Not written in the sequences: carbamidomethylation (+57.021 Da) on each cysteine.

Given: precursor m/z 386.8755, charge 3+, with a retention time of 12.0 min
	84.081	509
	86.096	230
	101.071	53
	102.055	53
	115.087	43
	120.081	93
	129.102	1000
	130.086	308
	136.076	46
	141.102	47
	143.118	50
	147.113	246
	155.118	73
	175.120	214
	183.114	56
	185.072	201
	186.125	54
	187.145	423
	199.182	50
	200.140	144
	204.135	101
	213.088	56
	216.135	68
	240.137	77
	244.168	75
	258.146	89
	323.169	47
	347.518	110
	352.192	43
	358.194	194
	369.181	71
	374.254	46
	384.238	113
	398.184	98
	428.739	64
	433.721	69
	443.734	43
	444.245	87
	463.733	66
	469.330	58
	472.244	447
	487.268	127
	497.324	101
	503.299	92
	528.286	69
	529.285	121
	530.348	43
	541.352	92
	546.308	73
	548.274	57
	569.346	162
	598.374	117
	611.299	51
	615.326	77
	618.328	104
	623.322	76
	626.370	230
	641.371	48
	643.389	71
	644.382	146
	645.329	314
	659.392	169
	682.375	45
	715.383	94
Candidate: SKIDPDEARK 0.99
Chemical formula: C48H83N15O18; Theoretical neutral mass: 1157.6041 Da; Mass error: +0.5 ppm; Bond coverage: 6 of 9; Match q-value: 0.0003; Species: Pisum sativum
Fragment annotation:
84.08	imm. K-NH3
86.10	imm. L/I
102.06	imm. E
129.10	y1-H2O
130.09	y1-NH3
147.11	y1
216.14	b2
358.19	y6^2
374.25	y3
444.25	b4
463.73	y8-NH3^2
472.24	y8^2
503.30	y4
618.33	y5
715.38	y6

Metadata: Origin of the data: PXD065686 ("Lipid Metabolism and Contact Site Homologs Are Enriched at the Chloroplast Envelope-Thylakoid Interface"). Sample: Lathyrus oleraceus. Pea chloroplasts were lysed, and membranes were separated on discontinuous then continuous sucrose gradients. Fractions were TCA-precipitated, gel-loaded and digested in-gel with trypsin. Peptides were run by nano-LC-MS/MS on a CSH C18 column with an Orbitrap Eclipse and searched with Mascot. Sample conditions: material: chloroplast membrane fraction; extract: sucrose gradient membrane fraction, in-gel tryptic digest. Protein cleavage by trypsin. The mass spectrometer used for acquisition was Orbitrap Eclipse.